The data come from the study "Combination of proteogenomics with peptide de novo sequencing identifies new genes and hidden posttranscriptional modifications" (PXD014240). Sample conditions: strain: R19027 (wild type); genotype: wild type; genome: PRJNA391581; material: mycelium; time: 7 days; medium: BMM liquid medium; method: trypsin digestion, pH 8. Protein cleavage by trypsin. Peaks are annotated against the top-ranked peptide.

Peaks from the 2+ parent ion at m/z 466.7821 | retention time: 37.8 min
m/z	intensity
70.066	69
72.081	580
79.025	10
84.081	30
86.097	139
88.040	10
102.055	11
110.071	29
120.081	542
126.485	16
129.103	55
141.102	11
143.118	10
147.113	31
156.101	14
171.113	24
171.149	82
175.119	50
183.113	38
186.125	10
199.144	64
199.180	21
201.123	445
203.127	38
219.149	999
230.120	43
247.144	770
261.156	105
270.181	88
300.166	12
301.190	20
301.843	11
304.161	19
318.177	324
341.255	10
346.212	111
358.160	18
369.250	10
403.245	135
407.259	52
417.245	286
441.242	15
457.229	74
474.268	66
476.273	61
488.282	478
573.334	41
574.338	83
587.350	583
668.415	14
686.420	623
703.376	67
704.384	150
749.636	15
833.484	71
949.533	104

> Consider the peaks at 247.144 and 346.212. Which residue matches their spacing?
The interval measures 99.068 and matches valine (V), residue mass 99.068.

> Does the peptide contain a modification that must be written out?
No.

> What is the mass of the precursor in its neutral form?
931.550 Da = 2 × (m/z − 1.00728).

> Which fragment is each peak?
immonium V = 72.081, immonium K-NH3 = 84.081, immonium F = 120.081, y1-H2O+ = 129.103, int VA-CO = 143.118, y1+ = 147.113, int VA = 171.113, int VV-CO = 171.149, y2-H2O+ = 186.125, int VV = 199.144, a2+ = 219.149, b2+ = 247.144, y3+ = 261.156, int VVA = 270.181, y4-H2O+ = 300.166, y4+ = 318.177, b3+ = 346.212, int VVAV = 369.250, y5+ = 417.245, y6+ = 488.282, y7+ = 587.350, y8+ = 686.420, y9+ = 833.484

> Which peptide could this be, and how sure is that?
* VFVVAVGGGK	99%